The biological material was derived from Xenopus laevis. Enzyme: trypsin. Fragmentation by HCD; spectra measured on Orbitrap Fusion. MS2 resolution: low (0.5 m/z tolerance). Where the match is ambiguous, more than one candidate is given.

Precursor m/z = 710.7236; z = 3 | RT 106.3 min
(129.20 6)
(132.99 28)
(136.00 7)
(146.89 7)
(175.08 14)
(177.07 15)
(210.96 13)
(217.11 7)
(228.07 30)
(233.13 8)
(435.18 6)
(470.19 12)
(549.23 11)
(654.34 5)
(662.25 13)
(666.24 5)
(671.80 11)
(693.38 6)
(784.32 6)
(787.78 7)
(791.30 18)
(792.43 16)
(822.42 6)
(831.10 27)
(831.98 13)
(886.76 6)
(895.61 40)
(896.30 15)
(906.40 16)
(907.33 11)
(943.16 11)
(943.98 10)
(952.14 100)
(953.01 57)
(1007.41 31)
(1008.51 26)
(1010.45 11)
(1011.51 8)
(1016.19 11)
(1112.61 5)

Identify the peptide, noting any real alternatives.
VQLEARLEALTDEINFLR
Match confidence: confident

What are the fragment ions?
  175.08 y1+
  210.96 b2-NH3+
  228.07 b2+
  435.18 y3+
  470.19 b4+
  549.23 y4+
  662.25 y5+
  791.30 y6+ or b14++
  831.10 y14++
  895.61 y15++
  906.40 y7+
  907.33 y7+ M+1
  943.16 y16-H2O++
  952.14 y16++
  1007.41 y8+
  1010.45 b9+
  1011.51 b9+ M+1
  1016.19 y17++